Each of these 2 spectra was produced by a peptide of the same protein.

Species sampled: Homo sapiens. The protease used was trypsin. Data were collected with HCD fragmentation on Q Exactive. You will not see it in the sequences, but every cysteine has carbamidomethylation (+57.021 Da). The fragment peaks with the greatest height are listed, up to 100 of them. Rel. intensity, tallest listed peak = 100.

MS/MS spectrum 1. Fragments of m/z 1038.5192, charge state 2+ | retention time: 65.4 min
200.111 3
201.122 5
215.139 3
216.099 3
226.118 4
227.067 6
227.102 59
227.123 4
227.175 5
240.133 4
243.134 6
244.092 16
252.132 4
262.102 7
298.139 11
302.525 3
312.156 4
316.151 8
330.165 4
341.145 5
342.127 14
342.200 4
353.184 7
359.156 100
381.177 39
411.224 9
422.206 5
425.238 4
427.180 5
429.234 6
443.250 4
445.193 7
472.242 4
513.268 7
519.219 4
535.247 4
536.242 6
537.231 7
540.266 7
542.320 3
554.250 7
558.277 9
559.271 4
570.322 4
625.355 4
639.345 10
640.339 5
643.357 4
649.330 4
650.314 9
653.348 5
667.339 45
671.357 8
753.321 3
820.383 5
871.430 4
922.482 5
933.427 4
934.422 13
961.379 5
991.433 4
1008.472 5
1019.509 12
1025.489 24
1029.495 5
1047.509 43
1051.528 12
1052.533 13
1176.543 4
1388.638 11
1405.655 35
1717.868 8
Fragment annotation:
- 359.156: y3
- 381.177: internal-EPPG
- 1405.655: y14
- 1025.489: y10
- 244.092: y2-H2O
- 342.127: y3-NH3
- 1052.533: b10 M+1
- 1051.528: b10
- 298.139: internal-LDS-H2O
- 1388.638: y14-NH3
- 411.224: b4-H2O
- 316.151: internal-LDS
- 671.357: b6
- 1717.868: b17
- 513.268: internal-PSTNI
- 262.102: y2
- 445.193: internal-DSLE
- 429.234: b4
- 653.348: b6-H2O
- 227.175: b2
- 1008.472: y10-NH3
- 341.145: y3-H2O
- 922.482: b9
- 1029.495: precursor-H2O²⁺
- 330.165: internal-SLE
- 535.247: internal-PPGEPG
- 312.156: internal-SLE-H2O
- 252.132: internal-PPG
- 342.200: b3
- 871.430: y8
- 472.242: y4
- 542.320: b5
Peptide matches:
#1 LLDSLEPPGEPGPSTNIPEN, 0.99

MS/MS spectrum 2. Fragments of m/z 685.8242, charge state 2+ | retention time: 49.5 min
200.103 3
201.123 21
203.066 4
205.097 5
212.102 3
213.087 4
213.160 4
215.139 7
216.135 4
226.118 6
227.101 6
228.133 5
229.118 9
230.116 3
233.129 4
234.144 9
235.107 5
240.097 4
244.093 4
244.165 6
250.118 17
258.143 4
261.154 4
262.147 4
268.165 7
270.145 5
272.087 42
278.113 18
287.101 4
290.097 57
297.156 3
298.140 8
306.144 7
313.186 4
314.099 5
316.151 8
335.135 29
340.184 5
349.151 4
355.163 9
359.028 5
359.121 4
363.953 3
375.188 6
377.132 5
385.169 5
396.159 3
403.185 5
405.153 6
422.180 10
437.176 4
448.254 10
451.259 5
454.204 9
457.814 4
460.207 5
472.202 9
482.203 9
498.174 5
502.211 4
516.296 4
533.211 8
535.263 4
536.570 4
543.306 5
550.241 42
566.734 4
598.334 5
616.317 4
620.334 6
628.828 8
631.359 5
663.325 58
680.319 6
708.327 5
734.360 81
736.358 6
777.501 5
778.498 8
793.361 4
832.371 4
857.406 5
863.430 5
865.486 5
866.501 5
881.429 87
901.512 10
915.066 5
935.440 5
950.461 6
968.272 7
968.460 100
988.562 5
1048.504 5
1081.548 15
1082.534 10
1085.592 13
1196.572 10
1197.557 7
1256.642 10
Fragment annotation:
- 968.460: y8
- 881.429: y7
- 734.360: y6
- 663.325: y5
- 290.097: b3
- 272.087: b3-H2O
- 550.241: y4
- 201.123: internal-LS
- 1081.548: y9
- 1196.572: y10
- 422.180: y3
- 472.202: b5-H2O
- 229.118: internal-DL
- 298.140: internal-SDL-H2O
- 316.151: internal-SDL
- 533.211: y4-NH3
- 306.144: internal-SFA
- 405.153: y3-NH3
- 375.188: a4
- 950.461: y8-H2O
- 403.185: b4
- 708.327: b7
- 235.107: internal-SF
- 385.169: b4-H2O
- 313.186: internal-AIQ
- 203.066: internal-SD
- 262.147: y2
Peptide matches:
#1 SSDLSFAIQCSR, 0.99

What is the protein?
Protein TFG (TFG, Q92734).

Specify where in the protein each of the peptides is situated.
SSDLSFAIQCSR (71-82), LLDSLEPPGEPGPSTNIPEN (119-138).

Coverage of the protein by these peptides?
32 of 400 residues covered (8%).